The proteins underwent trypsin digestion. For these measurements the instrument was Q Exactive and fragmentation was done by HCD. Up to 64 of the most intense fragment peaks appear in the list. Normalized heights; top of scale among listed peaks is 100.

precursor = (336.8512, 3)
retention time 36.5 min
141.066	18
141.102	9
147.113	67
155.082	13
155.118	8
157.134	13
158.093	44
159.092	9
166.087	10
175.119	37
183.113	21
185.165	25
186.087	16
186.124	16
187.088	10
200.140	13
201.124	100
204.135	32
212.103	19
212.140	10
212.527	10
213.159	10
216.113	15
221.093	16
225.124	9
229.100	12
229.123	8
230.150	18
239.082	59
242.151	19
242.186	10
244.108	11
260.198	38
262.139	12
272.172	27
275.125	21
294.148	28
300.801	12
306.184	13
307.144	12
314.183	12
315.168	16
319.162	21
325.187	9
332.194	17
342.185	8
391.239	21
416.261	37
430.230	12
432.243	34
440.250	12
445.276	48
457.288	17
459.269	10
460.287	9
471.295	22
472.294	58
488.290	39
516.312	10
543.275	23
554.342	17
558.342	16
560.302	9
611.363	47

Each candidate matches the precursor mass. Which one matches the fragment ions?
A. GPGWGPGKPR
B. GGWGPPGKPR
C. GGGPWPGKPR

The answer is GPGWGPGKPR, option A.

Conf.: 0.99
Interpreted peaks: y(6) 611.36; y(1)-NH3 158.09; y(1) 175.12; y(2) 272.17; b(3) 212.10; y(4) 457.29; y(5) 554.34; b(2) 155.08; y(6)²⁺ 306.18; imm. W 159.09